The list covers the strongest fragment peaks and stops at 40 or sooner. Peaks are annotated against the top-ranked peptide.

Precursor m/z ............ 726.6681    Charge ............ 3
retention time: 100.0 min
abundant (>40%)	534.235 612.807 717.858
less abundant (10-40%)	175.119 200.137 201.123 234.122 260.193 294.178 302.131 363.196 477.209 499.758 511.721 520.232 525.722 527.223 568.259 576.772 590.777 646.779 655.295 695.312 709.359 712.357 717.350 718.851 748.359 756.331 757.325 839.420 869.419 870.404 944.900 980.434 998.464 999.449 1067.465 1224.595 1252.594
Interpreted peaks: {"y4": 527.22, "y7 +GTA": 756.33, "y8 +L": 869.42, "y9 +E": 998.46, "b9^2+": 477.21, "b10 +N": 1067.47, "b10^2+": 534.24, "b11^2+ +I": 590.78, "b12^2+ +E": 655.30, "y9-H2O": 980.43, "b10-NH3^2+": 525.72, "b12-NH3^2+": 646.78}
ID: TGVHHYSGNNIELGTAC[+57.0215]GKY - highly likely, 90%
Elemental formula: C93H140N28O31S | Theoretical neutral mass: 2176.9960 Da | Error: -6.2 ppm | From protein: Large ribosomal subunit protein eL30 (RPL30, P62888) | Observed mass: 2176.982 Da

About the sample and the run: Sample from Homo sapiens. Sample details: material: glioblastoma cell line cells. Acquired with HCD fragmentation.